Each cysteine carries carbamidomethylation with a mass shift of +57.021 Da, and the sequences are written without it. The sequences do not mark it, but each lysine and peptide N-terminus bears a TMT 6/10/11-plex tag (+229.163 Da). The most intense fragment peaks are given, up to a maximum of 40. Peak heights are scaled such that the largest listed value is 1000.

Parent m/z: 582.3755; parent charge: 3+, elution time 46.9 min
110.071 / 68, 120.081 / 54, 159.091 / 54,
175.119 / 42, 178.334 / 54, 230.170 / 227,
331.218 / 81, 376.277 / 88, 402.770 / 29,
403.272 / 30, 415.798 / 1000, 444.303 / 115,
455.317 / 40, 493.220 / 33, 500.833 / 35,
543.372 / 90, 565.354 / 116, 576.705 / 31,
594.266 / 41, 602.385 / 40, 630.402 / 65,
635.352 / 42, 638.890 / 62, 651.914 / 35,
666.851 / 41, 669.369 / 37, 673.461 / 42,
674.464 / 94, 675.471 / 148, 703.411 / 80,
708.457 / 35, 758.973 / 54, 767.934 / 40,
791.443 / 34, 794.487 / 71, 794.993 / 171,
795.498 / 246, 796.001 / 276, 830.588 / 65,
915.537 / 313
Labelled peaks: y1 376.277, y3 830.588, y3++ 415.798, b1 331.218, b2 444.303, b3 543.372, b4 630.402, b7 915.537, prec-NH3+++ 576.705, int PK 455.317, whole tag 230.170
Peptide call: TIVSIGDPKK [99%]
Formula: C71[13C]12H144N15[15N]3O21; Precursor mass error: -1.2 ppm; Bond coverage: 6 of 9; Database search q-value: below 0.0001; Protein: Serine/threonine-protein kinase PAK 2 (PAK2, Q13177); Measured neutral mass: 1744.105 Da; Residues whose order the peaks leave open: I5-D7, P8-K9

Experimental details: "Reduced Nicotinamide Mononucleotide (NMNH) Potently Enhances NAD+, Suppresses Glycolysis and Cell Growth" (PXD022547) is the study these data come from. The specimen is from Homo sapiens. Sample details: material: cultured cells. Digested with trypsin. Tandem mass spectra were obtained on Orbitrap Fusion Lumos by means of HCD fragmentation.